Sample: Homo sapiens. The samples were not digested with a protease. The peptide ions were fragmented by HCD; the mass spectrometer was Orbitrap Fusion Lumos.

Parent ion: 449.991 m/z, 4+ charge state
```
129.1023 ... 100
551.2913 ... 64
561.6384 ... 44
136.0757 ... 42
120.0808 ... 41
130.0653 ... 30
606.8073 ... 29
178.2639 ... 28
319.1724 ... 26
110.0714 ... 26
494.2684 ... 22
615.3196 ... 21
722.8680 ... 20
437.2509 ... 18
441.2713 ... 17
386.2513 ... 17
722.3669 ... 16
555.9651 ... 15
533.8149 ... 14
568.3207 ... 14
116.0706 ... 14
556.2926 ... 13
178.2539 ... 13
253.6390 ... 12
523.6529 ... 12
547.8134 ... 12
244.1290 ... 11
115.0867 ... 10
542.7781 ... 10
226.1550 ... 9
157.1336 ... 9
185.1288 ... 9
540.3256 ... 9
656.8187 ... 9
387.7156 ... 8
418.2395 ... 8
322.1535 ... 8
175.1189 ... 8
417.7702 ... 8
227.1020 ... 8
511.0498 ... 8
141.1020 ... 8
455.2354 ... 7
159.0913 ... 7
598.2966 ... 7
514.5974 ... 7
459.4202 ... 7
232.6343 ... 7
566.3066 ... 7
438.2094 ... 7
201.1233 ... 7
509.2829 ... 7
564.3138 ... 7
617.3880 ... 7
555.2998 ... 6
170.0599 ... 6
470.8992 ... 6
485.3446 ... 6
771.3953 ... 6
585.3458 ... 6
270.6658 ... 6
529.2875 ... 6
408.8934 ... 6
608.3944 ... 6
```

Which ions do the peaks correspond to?
175.1189 (y1); 319.1724 (y3); 418.2395 (y4); 387.7156 (y7++); 437.2509 (y8++); 494.2684 (y9++); 551.2913 (y10++); 615.3196 (y11++); 529.2875 (y14+++); 561.6384 (y15+++); 455.2354 (b4); 568.3207 (b5); 542.7781 (y10-NH3++); 606.8073 (y11-NH3++); 438.2094 (b4-NH3); 540.3256 (a5); 244.1290 (int(VSG))

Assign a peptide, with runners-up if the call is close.
NPRSIQNNVREAVSGR
Estimated probability: 0.99
Not ruled out: none

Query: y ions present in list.
y1, y3, y4, y7, y8, y9, y10, y11, y14 and y15.

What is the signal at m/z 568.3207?
m/z 568.3207 is due to b5, that is, the first 5 residues (NPRSI), charge 1+.

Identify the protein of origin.
Inter-alpha-trypsin inhibitor heavy chain H4 (ITIH4, Q14624), residues 394 to 409.

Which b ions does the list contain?
b4 and b5.